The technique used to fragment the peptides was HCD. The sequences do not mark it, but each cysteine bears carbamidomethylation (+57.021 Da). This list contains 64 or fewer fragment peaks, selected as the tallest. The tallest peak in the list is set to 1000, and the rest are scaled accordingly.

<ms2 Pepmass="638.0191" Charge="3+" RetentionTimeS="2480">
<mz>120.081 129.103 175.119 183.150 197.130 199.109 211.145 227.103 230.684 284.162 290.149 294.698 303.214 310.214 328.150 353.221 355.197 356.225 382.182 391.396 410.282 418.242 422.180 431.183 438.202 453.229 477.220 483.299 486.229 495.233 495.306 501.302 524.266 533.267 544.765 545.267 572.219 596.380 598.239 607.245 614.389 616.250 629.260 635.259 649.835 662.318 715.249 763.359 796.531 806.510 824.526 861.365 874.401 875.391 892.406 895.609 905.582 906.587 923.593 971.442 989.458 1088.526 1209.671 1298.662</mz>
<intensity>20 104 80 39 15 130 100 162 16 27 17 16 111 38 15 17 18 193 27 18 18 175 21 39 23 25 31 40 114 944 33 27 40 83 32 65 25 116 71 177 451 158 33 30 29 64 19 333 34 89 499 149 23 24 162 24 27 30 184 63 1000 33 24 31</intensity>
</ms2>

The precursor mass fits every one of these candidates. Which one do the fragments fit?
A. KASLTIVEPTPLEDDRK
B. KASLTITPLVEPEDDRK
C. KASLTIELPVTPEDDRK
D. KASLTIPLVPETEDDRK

D; KASLTIPLVPETEDDRK.

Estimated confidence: very strong, 99%
Assigned peaks: 989.458 (y8); 495.233 (y8 2+); 824.526 (b8); 614.389 (b6); 763.359 (y6); 356.225 (b7 2+); 923.593 (b9); 418.242 (y3); 892.406 (y7); 227.103 (internal-PE); 199.109 (internal-PE-CO); 596.380 (b6-H2O); 486.229 (y8-H2O 2+); 303.214 (y2); 129.103 (y1-H2O); 211.145 (internal-IP); 806.510 (b8-H2O); 533.267 (y4); 662.318 (y5); 971.442 (y8-H2O); 483.299 (b5-H2O); 183.150 (internal-IP-CO); 310.214 (internal-PLV); 796.531 (a8); 1088.526 (y9); 544.765 (y9 2+); 1298.662 (y11); 906.587 (b9-H2O M+1); 649.835 (y11 2+); 382.182 (y6 2+); 905.582 (b9-H2O); 501.302 (b5); 572.219 (internal-PETED); 874.401 (y7-H2O); 197.130 (internal-VP); 328.150 (internal-PET)